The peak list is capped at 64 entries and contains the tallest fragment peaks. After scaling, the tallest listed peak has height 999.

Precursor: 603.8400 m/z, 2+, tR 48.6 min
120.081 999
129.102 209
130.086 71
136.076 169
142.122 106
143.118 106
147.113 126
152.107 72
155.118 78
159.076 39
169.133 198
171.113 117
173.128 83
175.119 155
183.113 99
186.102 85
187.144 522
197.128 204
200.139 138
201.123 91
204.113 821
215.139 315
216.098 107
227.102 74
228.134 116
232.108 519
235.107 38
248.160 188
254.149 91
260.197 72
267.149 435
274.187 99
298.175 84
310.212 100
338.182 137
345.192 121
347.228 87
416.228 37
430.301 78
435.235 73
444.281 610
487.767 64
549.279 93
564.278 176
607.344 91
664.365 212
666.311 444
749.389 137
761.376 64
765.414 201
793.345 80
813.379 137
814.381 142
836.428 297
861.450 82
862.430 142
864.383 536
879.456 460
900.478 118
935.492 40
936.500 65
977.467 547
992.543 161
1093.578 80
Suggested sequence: LTINTGYPVTK
Estimated confidence: 99%
Modifications: none
Monoisotopic mass: 1205.6656 Da
Precursor error: -0.1 ppm
Intensity explained: 34%
Bond coverage: 10 of 10
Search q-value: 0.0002
Organism: Saccharomyces cerevisiae
Neutral mass: 1205.665 Da
Residues whose order the peaks leave open: none
Peak identities:
147.113	y1
248.160	y2
347.228	y3
444.281	y4
607.344	y5
664.365	y6
765.414	y7
879.456	y8
992.543	y9
1093.578	y10
215.139	b2
129.102	y1-H2O
130.086	y1-NH3
861.450	y8-H2O
862.430	y8-NH3
487.767	y9-H2O++
197.128	b2-H2O
310.212	b3-H2O
187.144	a2
298.175	int PVT
136.076	imm(Y)

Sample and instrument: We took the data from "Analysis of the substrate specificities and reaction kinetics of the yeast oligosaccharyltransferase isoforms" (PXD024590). The sample is from Saccharomyces cerevisiae. Sample details: strain: BY4742 derivative; material: purified oligosaccharyltransferase complex; genotype: OST3 complex only (ost6 deletion, OST3 overexpression, OST4-1D4 tag); extract: tryptic peptides, EndoH deglycosylated. Digest: trypsin. Fragment spectra were generated by HCD and measured on Q Exactive.